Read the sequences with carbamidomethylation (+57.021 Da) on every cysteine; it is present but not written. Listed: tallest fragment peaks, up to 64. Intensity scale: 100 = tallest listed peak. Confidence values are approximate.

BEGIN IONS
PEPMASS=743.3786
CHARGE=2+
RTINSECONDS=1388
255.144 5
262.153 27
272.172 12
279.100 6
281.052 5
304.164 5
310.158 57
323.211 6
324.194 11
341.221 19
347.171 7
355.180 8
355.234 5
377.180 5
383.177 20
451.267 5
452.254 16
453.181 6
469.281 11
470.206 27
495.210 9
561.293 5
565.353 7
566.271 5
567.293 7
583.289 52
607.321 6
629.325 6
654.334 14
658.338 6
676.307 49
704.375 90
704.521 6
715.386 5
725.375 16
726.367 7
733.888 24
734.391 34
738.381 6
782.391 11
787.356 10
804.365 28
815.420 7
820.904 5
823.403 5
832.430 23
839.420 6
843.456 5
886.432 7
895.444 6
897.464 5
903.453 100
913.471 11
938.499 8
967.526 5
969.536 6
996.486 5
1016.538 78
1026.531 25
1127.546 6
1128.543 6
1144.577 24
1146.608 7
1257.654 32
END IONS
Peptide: DK(bio)LAQPGFVER 90%
Modifications: biotinylation on K2
Theoretical neutral mass: 1484.7446 Da
Precursor mass error: -1.3 ppm
Backbone bonds with an ion: 6 of 10
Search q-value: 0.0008
Peak annotations: y8 (903.453) | y6 (704.375) | y9 (1016.538) | b3 (583.289) | b2 (470.206) | y7 (832.430) | b5-NH3^2+ (383.177) | b4 (654.334) | b5 (782.391) | y8-NH3 (886.432) | y7-NH3 (815.420) | b2-NH3 (453.181) | y5 (607.321) | b3-NH3 (566.271) | y2 (304.164)

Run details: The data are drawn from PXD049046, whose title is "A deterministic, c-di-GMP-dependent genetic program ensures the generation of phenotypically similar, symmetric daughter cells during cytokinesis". The origin of the sample is Myxococcus xanthus. Sample conditions: material: cells; treatment: biotin 100 µM and cephalexin 35 µg/ml; time: 4 h; medium: 1% CTT liquid medium; extract: streptavidin enrichment of biotinylated proteins, on-bead tryptic digest. The sample was digested using trypsin. Recorded with HCD fragmentation (instrument: Orbitrap Exploris 480).